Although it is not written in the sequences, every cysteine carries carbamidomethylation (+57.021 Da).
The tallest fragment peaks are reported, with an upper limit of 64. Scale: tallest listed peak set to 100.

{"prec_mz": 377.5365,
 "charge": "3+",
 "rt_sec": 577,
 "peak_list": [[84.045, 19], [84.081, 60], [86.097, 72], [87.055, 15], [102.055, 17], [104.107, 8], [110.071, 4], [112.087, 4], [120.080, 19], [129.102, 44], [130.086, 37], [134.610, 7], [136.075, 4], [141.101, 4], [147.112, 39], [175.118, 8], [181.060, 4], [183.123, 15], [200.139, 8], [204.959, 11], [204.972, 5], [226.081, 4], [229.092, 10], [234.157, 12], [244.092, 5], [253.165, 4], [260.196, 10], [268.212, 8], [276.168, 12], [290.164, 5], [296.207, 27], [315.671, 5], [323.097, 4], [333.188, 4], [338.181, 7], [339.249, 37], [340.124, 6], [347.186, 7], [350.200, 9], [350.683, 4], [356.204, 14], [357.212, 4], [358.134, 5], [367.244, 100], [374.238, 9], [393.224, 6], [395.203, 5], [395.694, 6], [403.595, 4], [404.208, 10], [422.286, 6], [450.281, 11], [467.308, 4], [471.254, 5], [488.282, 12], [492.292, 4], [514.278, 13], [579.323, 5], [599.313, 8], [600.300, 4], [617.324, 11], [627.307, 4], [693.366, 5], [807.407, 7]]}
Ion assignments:
m/z 84.045: imm. E-H2O
m/z 84.081: imm. K-NH3
m/z 86.097: imm. L/I
m/z 87.055: imm. N
m/z 102.055: imm. E
m/z 112.087: imm. R-NH3
m/z 129.102: y1-H2O
m/z 130.086: y1-NH3
m/z 147.112: y1
m/z 175.118: b3-H2O²⁺
m/z 183.123: b1
m/z 226.081: int(EN-H2O)
m/z 229.092: int(NN)
m/z 244.092: int(EN)
m/z 260.196: y2
m/z 268.212: a2
m/z 296.207: b2
m/z 339.249: a3
m/z 340.124: int(ENN-H2O)
m/z 356.204: p-CH4SO³⁺
m/z 357.212: y3-NH3
m/z 358.134: int(ENN)
m/z 367.244: b3
m/z 374.238: y3
m/z 450.281: b4-CH4SO
m/z 471.254: y4-NH3
m/z 488.282: y4
m/z 514.278: b4
m/z 579.323: b5-CH4SO
m/z 599.313: y5-H2O
m/z 600.300: y5-NH3
m/z 617.324: y5
m/z 693.366: b6-CH4SO
m/z 807.407: b7-CH4SO
Candidate peptides:
  (+26)-RLAM(ox)ENNIK | very likely, 90%
Theoretical neutral mass: 1129.5914 Da
Error: -3.3 ppm
Intensity explained: 77%
Backbone bonds with an ion: 8 of 8
Protein: Lipoamide acyltransferase component of branched-chain alpha-keto acid dehydrogenase complex, mitochondrial (Dbt, P53395)

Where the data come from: The specimen is from Mus musculus. The digesting enzyme was trypsin. How were the spectra acquired? On Q Exactive, using HCD.